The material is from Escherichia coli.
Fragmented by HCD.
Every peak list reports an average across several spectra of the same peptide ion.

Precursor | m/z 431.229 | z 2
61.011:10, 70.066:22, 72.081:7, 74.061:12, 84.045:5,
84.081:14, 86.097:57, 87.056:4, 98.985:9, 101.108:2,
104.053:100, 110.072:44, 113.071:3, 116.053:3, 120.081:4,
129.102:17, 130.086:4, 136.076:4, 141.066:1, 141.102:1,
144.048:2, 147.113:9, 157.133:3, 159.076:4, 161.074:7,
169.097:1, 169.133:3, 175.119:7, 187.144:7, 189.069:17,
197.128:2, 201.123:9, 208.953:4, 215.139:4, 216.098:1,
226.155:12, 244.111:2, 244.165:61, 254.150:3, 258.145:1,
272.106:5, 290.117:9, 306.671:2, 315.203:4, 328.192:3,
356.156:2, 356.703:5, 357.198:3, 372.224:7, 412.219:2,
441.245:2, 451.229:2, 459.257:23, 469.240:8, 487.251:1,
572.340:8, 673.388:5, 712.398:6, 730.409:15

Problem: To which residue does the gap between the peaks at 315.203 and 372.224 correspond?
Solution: The gap is 57.021, which matches glycine (G), residue mass 57.021.

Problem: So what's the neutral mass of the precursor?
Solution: 860.443 Da. Working: subtract the proton mass 1.00728 from the m/z, then multiply by 2.

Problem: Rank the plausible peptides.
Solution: MGTLSGAPK
Confidence in the match: 0.99
Alternative assignments: none close

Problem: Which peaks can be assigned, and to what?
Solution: 70.066 [imm. P], 74.061 [imm. T], 84.081 [imm. K-NH3], 86.097 [imm. L/I], 101.108 [imm. K], 104.053 [imm. M], 129.102 [y1-H2O], 130.086 [y1-NH3], 141.066 [internal GT-H2O], 141.102 [internal AP-CO], 147.113 [y1], 159.076 [internal GT], 161.074 [a2], 169.097 [internal AP], 187.144 [internal TL-CO], 189.069 [b2], 197.128 [internal TL-H2O], 201.123 [internal LS], 215.139 [internal TL], 216.098 [internal SGA], 226.155 [y2-H2O], 244.165 [y2], 258.145 [internal LSG], 272.106 [b3-H2O], 290.117 [b3], 315.203 [y3], 328.192 [y7-H2O++], 356.703 [y8-H2O++], 357.198 [y8-NH3++], 372.224 [y4], 441.245 [y5-H2O], 459.257 [y5], 572.340 [y6], 673.388 [y7], 712.398 [y8-H2O], 730.409 [y8]

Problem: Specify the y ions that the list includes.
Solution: y1, y2, y3, y4, y5, y6, y7 and y8.

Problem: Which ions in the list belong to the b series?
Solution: b2 and b3.